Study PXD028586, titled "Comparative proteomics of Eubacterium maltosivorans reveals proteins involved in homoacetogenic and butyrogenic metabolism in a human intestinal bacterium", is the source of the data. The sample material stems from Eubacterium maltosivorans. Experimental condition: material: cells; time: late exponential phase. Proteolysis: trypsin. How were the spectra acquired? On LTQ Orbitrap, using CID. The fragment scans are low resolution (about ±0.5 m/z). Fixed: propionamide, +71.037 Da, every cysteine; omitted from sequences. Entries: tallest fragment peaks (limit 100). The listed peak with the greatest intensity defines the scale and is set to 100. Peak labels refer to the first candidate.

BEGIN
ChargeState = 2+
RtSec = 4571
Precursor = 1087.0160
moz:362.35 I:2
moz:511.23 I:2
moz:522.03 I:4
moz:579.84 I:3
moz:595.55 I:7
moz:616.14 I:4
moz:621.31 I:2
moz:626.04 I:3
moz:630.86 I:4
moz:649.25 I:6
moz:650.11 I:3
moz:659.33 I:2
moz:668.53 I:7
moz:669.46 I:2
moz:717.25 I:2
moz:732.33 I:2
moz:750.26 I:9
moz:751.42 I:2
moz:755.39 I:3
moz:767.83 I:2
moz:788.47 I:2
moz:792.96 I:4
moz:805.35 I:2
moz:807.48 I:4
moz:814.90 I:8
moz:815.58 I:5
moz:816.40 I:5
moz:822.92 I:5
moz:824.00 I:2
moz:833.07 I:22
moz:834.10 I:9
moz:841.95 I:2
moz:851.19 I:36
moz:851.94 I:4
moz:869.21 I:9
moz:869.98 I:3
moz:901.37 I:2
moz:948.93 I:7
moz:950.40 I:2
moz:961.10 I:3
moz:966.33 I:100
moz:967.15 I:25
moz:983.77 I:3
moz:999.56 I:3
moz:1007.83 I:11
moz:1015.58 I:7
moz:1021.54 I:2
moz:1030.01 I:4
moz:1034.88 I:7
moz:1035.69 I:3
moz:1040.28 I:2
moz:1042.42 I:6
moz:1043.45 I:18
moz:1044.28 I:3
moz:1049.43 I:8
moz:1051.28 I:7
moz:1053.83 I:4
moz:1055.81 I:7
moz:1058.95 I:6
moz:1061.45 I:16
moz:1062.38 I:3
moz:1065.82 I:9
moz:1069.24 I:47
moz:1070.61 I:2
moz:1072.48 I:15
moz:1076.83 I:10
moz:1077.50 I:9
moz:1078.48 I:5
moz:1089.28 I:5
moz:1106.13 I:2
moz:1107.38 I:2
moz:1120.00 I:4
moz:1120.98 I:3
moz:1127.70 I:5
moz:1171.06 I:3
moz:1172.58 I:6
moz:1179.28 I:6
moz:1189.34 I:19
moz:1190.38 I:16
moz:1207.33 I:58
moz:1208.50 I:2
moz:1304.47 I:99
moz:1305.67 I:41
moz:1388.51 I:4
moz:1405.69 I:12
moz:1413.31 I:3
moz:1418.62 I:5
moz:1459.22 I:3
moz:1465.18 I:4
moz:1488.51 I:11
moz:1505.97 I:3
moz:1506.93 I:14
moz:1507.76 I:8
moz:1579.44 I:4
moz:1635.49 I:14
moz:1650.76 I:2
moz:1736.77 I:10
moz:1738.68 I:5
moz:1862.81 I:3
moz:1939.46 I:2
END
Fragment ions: 755.39 [y7] | 1304.47 [y12] | 1405.69 [y13] | 1635.49 [y15] | 1736.77 [y16] | 1007.83 [y18++] | 1418.62 [b13] | 1388.51 [y13-NH3] | 649.25 [b6-H2O] | 750.26 [b7-H2O] | 851.19 [b8-H2O] | 1061.45 [b10-H2O] | 1189.34 [b11-H2O] | 869.21 [y8 or b8] | 966.33 [y9 or b9] | 1207.33 [y11 or b11] | 1488.51 [b14-NH3 or y14-H2O] | 751.42 [b7-H2O iso1] | 1062.38 [b10-H2O iso1]
Hits: {"TGMFTETTPIQPNSPYSSSK": "99%"}
Modifications: none
Molecular formula: C94H145N23O34S
Calculated mass: 2172.0045 Da
Mass error: +6.0 ppm
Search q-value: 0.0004
From protein: dTDP-glucose 4,6-dehydratase (rfbB, A0A4P9C7T4)
Neutral mass: 2172.017 Da
Order not shown by the fragments: T1-G2, M3-F4, E6-T7, P9-N13, S14-K20